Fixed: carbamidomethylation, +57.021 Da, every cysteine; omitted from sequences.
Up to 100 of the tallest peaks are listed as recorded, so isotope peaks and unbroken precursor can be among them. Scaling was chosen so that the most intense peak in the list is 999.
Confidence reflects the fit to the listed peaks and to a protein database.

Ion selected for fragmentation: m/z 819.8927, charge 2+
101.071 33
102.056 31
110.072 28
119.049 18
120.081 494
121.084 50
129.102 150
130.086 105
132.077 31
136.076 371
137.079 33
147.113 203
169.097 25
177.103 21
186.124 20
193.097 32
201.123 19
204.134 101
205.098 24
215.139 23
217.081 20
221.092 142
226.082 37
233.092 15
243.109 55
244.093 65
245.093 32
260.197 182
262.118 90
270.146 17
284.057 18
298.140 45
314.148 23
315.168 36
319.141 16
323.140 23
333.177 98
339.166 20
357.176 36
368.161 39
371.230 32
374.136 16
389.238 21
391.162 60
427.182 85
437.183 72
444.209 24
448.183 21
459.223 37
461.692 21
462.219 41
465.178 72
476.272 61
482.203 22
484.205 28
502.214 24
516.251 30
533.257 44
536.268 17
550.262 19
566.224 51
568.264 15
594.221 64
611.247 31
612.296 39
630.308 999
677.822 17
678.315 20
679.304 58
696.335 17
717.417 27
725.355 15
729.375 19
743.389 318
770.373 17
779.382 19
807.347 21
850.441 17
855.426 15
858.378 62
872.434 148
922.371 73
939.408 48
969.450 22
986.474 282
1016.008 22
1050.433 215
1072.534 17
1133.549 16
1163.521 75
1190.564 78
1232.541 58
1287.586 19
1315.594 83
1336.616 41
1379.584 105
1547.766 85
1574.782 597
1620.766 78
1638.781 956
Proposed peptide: M(ox)CRTLEDQLSEIK
Match probability: 90%
Other possibilities: none close
PTMs: oxidation on M1
Formula: C66H115N19O25S2
Monoisotopic mass: 1637.7753 Da
Precursor mass error: -2.7 ppm
Intensity explained: 30%
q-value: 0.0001
Observed mass: 1637.771 Da
Identified fragments: y_1 at 147.113 | y_2 at 260.197 | y_3 at 389.238 | y_4 at 476.272 | y_6 at 717.417 | b_5 at 678.315 | b_6 at 807.347 | b_7 at 922.371 | b_7 2+ at 461.692 | b_8 at 1050.433 | b_9 at 1163.521 | b_11 at 1379.584 | y_1-H2O at 129.102 | y_1-NH3 at 130.086 | y_3-H2O at 371.230 | b_7-CH4SO at 858.378 | b_10-H2O at 1232.541 | b_11-CH4SO at 1315.594 | prec at 1638.781 | imm. Q at 101.071 | imm. E at 102.056

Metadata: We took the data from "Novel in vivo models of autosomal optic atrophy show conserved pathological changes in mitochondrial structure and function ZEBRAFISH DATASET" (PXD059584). In terms of species, the sample is from Danio rerio. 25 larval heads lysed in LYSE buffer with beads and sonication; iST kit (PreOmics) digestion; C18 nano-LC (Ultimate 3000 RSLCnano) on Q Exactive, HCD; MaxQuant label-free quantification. The sample: material: larval heads. Protease for the digest: trypsin. Note that the instrument was Q Exactive. These are deconvoluted peaks, so an ion of higher charge, the precursor included, can appear at its 1+ m/z.